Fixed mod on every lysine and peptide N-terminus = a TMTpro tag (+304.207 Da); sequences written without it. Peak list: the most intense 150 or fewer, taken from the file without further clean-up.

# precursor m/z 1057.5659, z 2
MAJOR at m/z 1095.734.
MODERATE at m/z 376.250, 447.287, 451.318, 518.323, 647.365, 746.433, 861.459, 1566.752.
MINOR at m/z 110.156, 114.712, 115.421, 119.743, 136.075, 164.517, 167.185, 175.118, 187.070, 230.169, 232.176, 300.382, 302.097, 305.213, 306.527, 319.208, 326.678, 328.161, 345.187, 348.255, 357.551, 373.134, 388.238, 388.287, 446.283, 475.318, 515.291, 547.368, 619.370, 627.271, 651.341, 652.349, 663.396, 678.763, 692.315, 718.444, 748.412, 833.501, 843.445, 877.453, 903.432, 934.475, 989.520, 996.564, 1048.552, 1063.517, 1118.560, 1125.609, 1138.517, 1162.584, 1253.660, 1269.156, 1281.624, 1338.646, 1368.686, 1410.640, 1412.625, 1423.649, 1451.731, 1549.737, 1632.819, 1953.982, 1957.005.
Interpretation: AAAEVN(+0.98)QEYGLDPK
P(correct): 99%
Next best: none close
Chemical formula: C81[13C]14H150N18[15N]4O31 | Monoisotopic mass: 2113.1188 Da | Precursor error: -0.8 ppm | Share of listed intensity explained: 49% | Bonds covered: 13 of 13 | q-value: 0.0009 | Protein: Fumarate hydratase, mitochondrial (Fh, P97807) | Protein positions: 99-112 | Protein's organism: Mus musculus | Measured neutral mass: 2113.117 Da
Ion assignments: 647.365 b(4) | 861.459 b(6) | 1566.752 b(12) | 746.433 b(5) | 376.250 b(1) | 518.323 b(3) | 447.287 b(2) | 451.318 y(1) | 305.213 cleaved tag | 663.396 y(3) | 1118.560 b(8) | 619.370 a(4) | 989.520 b(7) | 348.255 a(1) | 1253.660 y(8) | 833.501 y(5) | 1368.686 y(9) | 1281.624 b(9) | 1338.646 b(10) | 1451.731 b(11) | 996.564 y(6) | 1125.609 y(7) | 1549.737 b(12)-NH3 | 373.134 int. N(+0.98)QE | 843.445 b(6)-H2O | 1048.552 precursor-H2O(2+) | 136.075 imm(Y)

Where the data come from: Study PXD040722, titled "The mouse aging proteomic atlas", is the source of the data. The material is from Mus musculus. Sample conditions: strain: C57BL/6J; genotype: wild type; mixed in run: ages 6, 15, 24 and 30 months. Proteolysis was carried out with trypsin. Measured on Orbitrap Fusion Lumos.